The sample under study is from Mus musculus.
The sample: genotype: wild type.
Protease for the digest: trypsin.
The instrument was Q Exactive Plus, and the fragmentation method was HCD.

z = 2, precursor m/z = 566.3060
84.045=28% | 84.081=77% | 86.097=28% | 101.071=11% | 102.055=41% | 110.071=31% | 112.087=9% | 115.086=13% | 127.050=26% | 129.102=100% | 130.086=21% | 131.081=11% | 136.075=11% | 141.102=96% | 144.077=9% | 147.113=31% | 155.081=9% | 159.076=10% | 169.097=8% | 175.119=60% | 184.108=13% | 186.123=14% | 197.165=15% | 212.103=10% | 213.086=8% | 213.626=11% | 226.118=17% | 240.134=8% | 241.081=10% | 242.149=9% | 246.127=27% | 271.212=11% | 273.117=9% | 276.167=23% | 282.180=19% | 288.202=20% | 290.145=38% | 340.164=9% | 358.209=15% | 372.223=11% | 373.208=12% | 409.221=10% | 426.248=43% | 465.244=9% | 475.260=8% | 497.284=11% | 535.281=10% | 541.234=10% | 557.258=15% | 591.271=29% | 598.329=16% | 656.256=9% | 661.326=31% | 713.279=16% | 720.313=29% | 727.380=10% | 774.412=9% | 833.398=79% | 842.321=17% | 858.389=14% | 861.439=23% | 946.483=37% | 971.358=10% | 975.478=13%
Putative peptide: K[Carbamidomethyl]LLEGEETR - 60%; alternatively [Carbamidomethyl]-KLLEGEETR - 25%
The peaks do not settle the modification site.
Measured neutral mass: 1130.597 Da
Ion assignments (top candidate):
Imm-E-H2O 84.045
Imm-L/I 86.097
Imm-E 102.055
Imm-R-NH3 112.087
y1+ 175.119
a2+ 271.212
y2+ 276.167
b2-NH3+ 282.180
y5+ 591.271
y6+ 720.313
y7+ 833.398
y8+ 946.483